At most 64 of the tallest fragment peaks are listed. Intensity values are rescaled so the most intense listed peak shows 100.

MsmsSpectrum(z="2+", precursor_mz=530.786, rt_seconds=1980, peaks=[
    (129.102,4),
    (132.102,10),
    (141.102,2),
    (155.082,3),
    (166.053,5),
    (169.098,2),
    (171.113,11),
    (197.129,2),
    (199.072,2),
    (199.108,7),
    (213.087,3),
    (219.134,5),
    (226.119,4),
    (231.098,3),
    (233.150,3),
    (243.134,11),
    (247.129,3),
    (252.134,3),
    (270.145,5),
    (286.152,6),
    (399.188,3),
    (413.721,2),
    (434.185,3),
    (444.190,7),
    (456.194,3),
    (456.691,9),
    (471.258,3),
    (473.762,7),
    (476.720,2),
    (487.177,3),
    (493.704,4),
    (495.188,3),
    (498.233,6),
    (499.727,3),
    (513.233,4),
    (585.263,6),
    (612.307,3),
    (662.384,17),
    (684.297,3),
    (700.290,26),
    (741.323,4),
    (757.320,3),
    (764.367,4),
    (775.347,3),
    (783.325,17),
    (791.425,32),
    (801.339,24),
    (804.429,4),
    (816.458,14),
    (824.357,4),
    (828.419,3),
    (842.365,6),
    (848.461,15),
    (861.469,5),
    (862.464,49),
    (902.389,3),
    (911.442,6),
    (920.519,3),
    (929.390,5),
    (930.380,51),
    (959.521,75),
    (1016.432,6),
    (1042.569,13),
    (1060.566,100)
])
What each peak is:
y1 +L: 132.102
y2 +T: 233.150
y6: 662.384
y7 +E: 791.425
y8 +A: 862.464
y9 +P: 959.521
b2 +TP: 199.108
b3 +A: 270.145
b4 +E: 399.188
b8: 828.419
y9-18^2+: 471.258
b3-18: 252.134
a2: 171.113
p: 1060.566
Proposed peptide: TPAEARTTTL [99%]
Mods: none
Backbone bonds with an ion: 6 of 9
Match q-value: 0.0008
From protein: Phospholipid-transporting ATPase ID (ATP8B2, P98198)
Location: 389-398
Precursor neutral mass: 1059.557 Da
Residues the ladder does not order: A5-T8

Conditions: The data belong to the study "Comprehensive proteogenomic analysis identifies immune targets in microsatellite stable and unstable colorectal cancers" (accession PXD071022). Sample species: Homo sapiens. Sample conditions: material: primary tumor tissue (colon); clinical group: colorectal adenocarcinoma; extract: HLA class I peptides (W6/32 immunoprecipitation). Protease: none. The instrument was Orbitrap Ascend.